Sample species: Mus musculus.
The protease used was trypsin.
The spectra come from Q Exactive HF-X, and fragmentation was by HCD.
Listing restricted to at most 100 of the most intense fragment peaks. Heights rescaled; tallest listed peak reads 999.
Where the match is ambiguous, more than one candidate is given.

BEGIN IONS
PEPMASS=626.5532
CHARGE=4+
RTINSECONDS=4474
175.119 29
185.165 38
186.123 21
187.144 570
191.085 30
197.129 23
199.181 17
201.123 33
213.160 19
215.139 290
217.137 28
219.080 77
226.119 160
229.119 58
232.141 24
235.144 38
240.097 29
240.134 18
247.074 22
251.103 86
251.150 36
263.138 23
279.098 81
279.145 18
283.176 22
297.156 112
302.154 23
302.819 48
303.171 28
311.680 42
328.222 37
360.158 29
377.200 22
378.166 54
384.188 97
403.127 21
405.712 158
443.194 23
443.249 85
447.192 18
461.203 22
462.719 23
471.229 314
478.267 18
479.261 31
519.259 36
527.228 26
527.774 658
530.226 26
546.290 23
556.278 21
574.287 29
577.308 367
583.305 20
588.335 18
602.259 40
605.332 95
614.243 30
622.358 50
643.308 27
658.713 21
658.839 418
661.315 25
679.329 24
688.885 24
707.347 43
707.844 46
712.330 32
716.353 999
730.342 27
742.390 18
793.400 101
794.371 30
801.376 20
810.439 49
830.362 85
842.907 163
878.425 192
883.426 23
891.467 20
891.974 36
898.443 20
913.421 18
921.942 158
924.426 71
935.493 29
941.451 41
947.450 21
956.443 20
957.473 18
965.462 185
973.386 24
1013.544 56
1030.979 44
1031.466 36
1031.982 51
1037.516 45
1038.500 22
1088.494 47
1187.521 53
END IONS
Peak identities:
* 175.119 = y1
* 185.165 = int. VI-CO
* 187.144 = a2
* 191.085 = int. MS-CO
* 197.129 = b2-H2O
* 201.123 = int. ID-CO
* 213.160 = int. VI
* 215.139 = b2
* 219.080 = int. MS
* 229.119 = int. ID
* 232.141 = y2
* 235.144 = int. YV-CO
* 247.074 = int. DM
* 251.103 = int. DY-CO
* 263.138 = int. YV
* 279.098 = int. DY
* 302.154 = int. IMG
* 303.171 = y5-NH3(2+)
* 311.680 = y5(2+)
* 328.222 = b3
* 360.158 = int. IDM
* 377.200 = y6(2+)
* 378.166 = int. VDY
* 405.712 = y7(2+)
* 443.249 = b4
* 447.192 = int. IDMS
* 462.719 = y8-NH3(2+)
* 471.229 = y8(2+)
* 519.259 = y9-NH3(2+)
* 527.774 = y9(2+)
* 556.278 = b5-H2O
* 574.287 = b5
* 577.308 = y10(2+)
* 605.332 = y5-NH3
* 622.358 = y5
* 643.308 = b6-H2O
* 658.839 = y11(2+)
* 661.315 = b6
* 707.347 = y12-H2O(2+)
* 707.844 = y12-NH3(2+)
* 716.353 = y12(2+)
* 730.342 = b7-H2O
* 842.907 = y15(2+)
* 878.425 = y16(2+)
* 913.421 = y17-NH3(2+)
* 921.942 = y17(2+)
* 924.426 = y8-NH3
* 941.451 = y8
* 956.443 = y18-H2O(2+)
* 965.462 = y18(2+)
* 1030.979 = y19(2+)
* 1037.516 = y9-NH3
* 1088.494 = y20(2+)
* 1187.521 = b12
Peptide: TIIDMSSAN(-nh3)GVDYVIMGMPHRGR
Confidence in the match: 70%
Runners-up: none found
Neutral mass: 2502.184 Da